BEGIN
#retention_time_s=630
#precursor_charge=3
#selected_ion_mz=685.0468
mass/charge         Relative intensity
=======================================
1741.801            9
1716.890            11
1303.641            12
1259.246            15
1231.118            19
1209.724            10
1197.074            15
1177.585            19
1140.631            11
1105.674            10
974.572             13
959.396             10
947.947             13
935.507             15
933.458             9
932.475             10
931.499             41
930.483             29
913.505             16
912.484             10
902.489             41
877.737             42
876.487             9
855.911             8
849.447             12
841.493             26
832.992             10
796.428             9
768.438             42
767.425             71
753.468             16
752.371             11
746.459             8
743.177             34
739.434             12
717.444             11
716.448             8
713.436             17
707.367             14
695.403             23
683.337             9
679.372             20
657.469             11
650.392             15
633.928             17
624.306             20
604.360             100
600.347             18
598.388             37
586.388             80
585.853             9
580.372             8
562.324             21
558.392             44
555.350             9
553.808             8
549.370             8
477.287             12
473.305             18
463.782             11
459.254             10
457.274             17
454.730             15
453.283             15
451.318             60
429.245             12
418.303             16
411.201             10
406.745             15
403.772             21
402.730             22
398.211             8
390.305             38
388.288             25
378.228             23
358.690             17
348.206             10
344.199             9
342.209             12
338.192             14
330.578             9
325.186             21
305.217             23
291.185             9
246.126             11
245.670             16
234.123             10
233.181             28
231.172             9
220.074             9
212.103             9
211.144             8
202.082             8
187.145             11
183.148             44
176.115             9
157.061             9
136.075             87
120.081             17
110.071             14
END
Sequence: (+304.21)-LADYYPINSNFK(+304.21)
Estimated probability: 0.99
Alternatives: n/a
PTMs: a TMTpro tag on the N-terminus and a TMTpro tag on K12
Molecular formula: C84[13C]14H147N17[15N]4O26
Calculated monoisotopic mass: 2052.1177 Da
Mass error: +0.4 ppm
Share of listed intensity explained: 35%
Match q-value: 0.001
Species: Homo sapiens
Observed mass: 2052.119 Da
Order not fixed by the main ion series: A2-D3, P6-I7, N8-N10
Annotated peaks: 451.32: y1+, 598.39: y2+, 913.51: y5+, 562.32: y7++, 418.30: b1+, 604.36: b3+, 767.43: b4+, 930.48: b5+, 1140.63: b7+, 580.37: y2-H2O+, 291.19: y2-NH3++, 695.40: y3-NH3+, 348.21: y3-NH3++, 553.81: y7-NH3++, 912.48: b5-H2O+, 390.31: a1+, 739.43: a4+, 902.49: a5+, 679.37: precursor-NH3+++, 325.19: internal PIN, 120.08: imm F, 136.08: imm Y

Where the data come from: Species: Homo sapiens. Post-mortem spinal cord tissue from C9orf72 ALS patients treated with the antisense oligonucleotide BIIB078, untreated C9orf72 ALS cases and controls was profiled by global proteomics to assess target engagement and proteome changes. Samples were TMT-multiplexed in two batches, each fractionated offline by high-pH reversed-phase chromatography. Sample details: run type: fraction series; material: spinal cord tissue; extract: high-pH reversed-phase peptide fraction; fraction: 25. Digestion: trypsin. Instrument used: Orbitrap Astral. Fragmentation used: HCD.